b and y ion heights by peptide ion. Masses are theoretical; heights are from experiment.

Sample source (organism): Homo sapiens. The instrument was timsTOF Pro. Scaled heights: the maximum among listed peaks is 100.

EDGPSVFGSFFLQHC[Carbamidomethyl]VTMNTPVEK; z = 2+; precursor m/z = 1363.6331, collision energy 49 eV
Peak: 472.277 / 73 <y4>
Peak: 573.324 / 16 <y5>
Peak: 585.251 / 79 <b6>
Peak: 687.367 / 56 <y6>
Peak: 789.341 / 41 <b8>
Peak: 876.373 / 31 <b9>
Peak: 1170.510 / 100 <b11>
Peak: 1178.554 / 34 <y10>
Peak: 1315.613 / 40 <y11>

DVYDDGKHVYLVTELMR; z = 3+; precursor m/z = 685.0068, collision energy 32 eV
Peak: 215.103 / 67 <b2>
Peak: 306.159 / 77 <y2>
Peak: 419.243 / 42 <y3>
Peak: 465.701 / 35 <b8²⁺>
Peak: 515.235 / 88 <b9²⁺>
Peak: 548.286 / 33 <y4>
Peak: 596.767 / 50 <b10²⁺>
Peak: 608.220 / 56 <b5>
Peak: 649.334 / 100 <y5>
Peak: 653.309 / 56 <b11²⁺>
Peak: 723.400 / 58 <y12²⁺>
Peak: 748.402 / 76 <y6>
Peak: 780.914 / 46 <y13²⁺>
Peak: 793.336 / 56 <b7>
Peak: 838.427 / 15 <y14²⁺>
Peak: 861.486 / 56 <y7>
Peak: 874.430 / 33 <b15²⁺>
Peak: 919.959 / 59 <y15²⁺>
Peak: 1024.550 / 26 <y8>
Peak: 1260.677 / 36 <y10>

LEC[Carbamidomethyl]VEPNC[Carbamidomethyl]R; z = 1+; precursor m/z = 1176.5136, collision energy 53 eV
Peak: 502.233 / 51 <b4>
Peak: 546.245 / 100 <y4>
Peak: 631.276 / 9 <b5>
Peak: 934.387 / 30 <y7>
Peak: 1002.402 / 22 <b8>
Peak: 1063.430 / 48 <y8>

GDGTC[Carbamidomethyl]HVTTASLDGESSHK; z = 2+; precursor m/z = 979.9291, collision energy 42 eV
Peak: 458.236 / 82 <y4>
Peak: 628.214 / 96 <b6>
Peak: 644.300 / 62 <y6>
Peak: 727.283 / 29 <b7>
Peak: 759.327 / 54 <y7>
Peak: 1131.528 / 28 <y11>
Peak: 1232.575 / 100 <y12>
Peak: 1331.644 / 14 <y13>

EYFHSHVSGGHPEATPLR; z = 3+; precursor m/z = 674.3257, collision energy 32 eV
Peak: 288.203 / 14 <y2>
Peak: 392.222 / 69 <y7²⁺>
Peak: 486.303 / 29 <y4>
Peak: 551.241 / 100 <b10²⁺>
Peak: 557.341 / 24 <y5>
Peak: 561.289 / 46 <y11²⁺>
Peak: 577.241 / 78 <b4>
Peak: 610.823 / 74 <y12²⁺>
Peak: 619.771 / 36 <b11²⁺>
Peak: 679.352 / 39 <y13²⁺>
Peak: 686.383 / 46 <y6>
Peak: 722.868 / 27 <y14²⁺>
Peak: 783.436 / 55 <y7>
Peak: 791.398 / 56 <y15²⁺>
Peak: 864.932 / 37 <y16²⁺>
Peak: 920.495 / 11 <y8>
Peak: 1101.475 / 30 <b10>

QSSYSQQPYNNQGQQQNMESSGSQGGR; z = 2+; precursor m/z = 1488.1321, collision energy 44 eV
Peak: 289.162 / 54 <y3>
Peak: 504.252 / 25 <y5>
Peak: 561.274 / 21 <y6>
Peak: 648.306 / 23 <y7>
Peak: 735.338 / 25 <y8>
Peak: 1365.581 / 100 <y13>